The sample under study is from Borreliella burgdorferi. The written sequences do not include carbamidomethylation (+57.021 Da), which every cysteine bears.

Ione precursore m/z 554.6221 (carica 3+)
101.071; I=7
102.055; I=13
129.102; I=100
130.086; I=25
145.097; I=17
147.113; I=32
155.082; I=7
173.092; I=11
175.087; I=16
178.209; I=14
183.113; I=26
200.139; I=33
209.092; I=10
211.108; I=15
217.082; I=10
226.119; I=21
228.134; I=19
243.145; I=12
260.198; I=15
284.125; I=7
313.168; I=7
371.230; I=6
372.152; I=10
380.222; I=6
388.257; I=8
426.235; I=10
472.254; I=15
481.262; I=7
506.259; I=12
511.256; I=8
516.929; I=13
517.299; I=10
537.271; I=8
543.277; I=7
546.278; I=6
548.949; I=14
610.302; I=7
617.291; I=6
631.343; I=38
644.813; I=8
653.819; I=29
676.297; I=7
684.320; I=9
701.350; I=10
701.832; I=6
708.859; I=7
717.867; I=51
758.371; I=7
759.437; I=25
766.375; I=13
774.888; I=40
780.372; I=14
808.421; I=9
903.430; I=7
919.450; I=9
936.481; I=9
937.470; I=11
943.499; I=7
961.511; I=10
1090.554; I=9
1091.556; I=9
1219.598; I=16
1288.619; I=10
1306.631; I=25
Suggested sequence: LNKSEEW(+15.99)KNEQIK
P(correct): 0.99
Modified residues: oxidation on W7
Formula: C72H116N20O25
Peak labels:
101.071 → Q immonium
102.055 → E immonium
129.102 → y1-H2O
130.086 → y1-NH3
147.113 → y1
200.139 → a2
211.108 → b2-NH3
217.082 → int(SE)
228.134 → b2
243.145 → int(NK)
260.198 → y2
371.230 → y3-NH3
372.152 → int(NEQ)
380.222 → y6 2+
388.257 → y3
426.235 → b4-NH3
472.254 → y7-H2O 2+
481.262 → y7 2+
516.929 → y12 3+
517.299 → y4
537.271 → y8-NH3 2+
548.949 → parent-NH3 3+
610.302 → y9 2+
631.343 → y5
644.813 → y10-H2O 2+
653.819 → y10 2+
684.320 → b6-NH3
701.350 → b6
701.832 → b11 2+
708.859 → y11-H2O 2+
717.867 → y11 2+
758.371 → b12 2+
759.437 → y6
766.375 → y12-NH3 2+
774.888 → y12 2+
903.430 → b7
943.499 → y7-H2O
961.511 → y7
1090.554 → y8
1091.556 → y8 M+1
1219.598 → y9
1288.619 → y10-H2O
1306.631 → y10